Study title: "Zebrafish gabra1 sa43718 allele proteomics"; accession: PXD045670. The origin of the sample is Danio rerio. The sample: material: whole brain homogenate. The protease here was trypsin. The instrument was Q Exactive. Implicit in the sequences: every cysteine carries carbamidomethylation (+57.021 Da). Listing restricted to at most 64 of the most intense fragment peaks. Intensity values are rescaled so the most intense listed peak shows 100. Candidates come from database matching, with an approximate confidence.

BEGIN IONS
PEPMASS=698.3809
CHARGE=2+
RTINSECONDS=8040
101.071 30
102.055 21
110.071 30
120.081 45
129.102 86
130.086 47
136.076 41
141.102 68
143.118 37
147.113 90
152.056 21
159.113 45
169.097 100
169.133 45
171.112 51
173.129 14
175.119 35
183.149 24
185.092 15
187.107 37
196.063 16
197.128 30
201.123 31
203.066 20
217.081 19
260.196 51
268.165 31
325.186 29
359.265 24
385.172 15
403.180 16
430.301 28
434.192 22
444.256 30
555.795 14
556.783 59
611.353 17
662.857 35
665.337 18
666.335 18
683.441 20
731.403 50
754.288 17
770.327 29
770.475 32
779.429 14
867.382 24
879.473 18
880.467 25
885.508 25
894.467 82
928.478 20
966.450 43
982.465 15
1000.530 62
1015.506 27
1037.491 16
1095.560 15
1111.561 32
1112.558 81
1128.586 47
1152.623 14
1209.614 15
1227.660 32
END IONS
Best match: GLLPSTTDHDLVK (confidence 99%)
Modified residues: none | Precursor error: +4.8 ppm | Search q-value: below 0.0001 | Protein match: RNA-binding motif, single-stranded-interacting protein 1 isoform X1 (rbms1b, A0AC58GIB5) | Location: 84-96 | Protein's organism: Danio rerio | Measured neutral mass: 1394.747 Da | Residues the ladder does not order: G1-L2, T6-D8, H9-D10, L11-V12
Identified fragments: y1 at 147.113, y3 at 359.265, y5 at 611.353, y8 at 928.478, y9 at 1015.506, y10 at 1112.558, y10^2+ at 556.783, b2 at 171.112, b10 at 1037.491, y1-18 at 129.102, y1-17 at 130.086, a2 at 143.118, imm. H at 110.071